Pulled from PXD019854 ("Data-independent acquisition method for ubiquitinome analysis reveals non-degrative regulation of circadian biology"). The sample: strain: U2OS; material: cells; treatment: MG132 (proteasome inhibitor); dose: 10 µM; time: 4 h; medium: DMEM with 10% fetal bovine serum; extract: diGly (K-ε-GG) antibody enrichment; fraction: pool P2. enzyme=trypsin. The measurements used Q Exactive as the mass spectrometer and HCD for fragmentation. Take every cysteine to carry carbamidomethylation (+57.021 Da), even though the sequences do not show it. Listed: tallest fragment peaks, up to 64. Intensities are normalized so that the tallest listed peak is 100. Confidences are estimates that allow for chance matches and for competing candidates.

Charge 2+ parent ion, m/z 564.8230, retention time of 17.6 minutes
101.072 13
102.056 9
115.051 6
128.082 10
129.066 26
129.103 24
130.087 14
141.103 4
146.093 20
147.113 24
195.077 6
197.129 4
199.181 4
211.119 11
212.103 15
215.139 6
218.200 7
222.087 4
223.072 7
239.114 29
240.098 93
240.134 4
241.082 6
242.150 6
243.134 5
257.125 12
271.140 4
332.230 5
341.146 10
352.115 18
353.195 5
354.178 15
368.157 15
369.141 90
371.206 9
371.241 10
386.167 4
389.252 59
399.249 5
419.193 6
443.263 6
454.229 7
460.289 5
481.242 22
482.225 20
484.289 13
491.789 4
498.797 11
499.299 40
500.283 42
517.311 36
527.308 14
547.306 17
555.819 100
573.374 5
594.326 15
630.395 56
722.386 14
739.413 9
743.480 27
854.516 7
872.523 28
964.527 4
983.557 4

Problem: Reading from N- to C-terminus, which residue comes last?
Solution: Lysine, symbol K.

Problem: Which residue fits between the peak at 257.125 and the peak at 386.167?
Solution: The gap amounts to 129.042; the matching residue is glutamate (E) at residue mass 129.043.

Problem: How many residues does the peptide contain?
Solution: 8 amino acid residues.

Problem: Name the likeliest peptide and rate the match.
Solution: QQELIQK[+114.0429]K
Assignment confidence: 99%
Competing matches: none

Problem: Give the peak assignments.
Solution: parent-H2O 2+ (555.819); b2-NH3 (240.098); b3-NH3 (369.141); y2 (389.252); y4 (630.395); y3-NH3 (500.283); y3-H2O (499.299); y3 (517.311); b2-H2O (239.114); y6 (872.523); y5 (743.480); y1 (147.113); y1-H2O (129.103); b4-H2O (481.242); b4-NH3 (482.225); b5-H2O (594.326); b3-H2O (368.157); b6-H2O (722.386); y1-NH3 (130.087); a1 (101.072); int(IQK[+114.0429]) (484.289); b2 (257.125); y2-H2O (371.241); int(QK[+114.0429]) (371.206); imm. E (102.056); y6-H2O (854.516); int(IQ) (242.150); int(EL-CO) (215.139); int(EL) (243.134); y7-H2O 2+ (491.789); b7-H2O (964.527); b3 (386.167); y7-NH3 (983.557)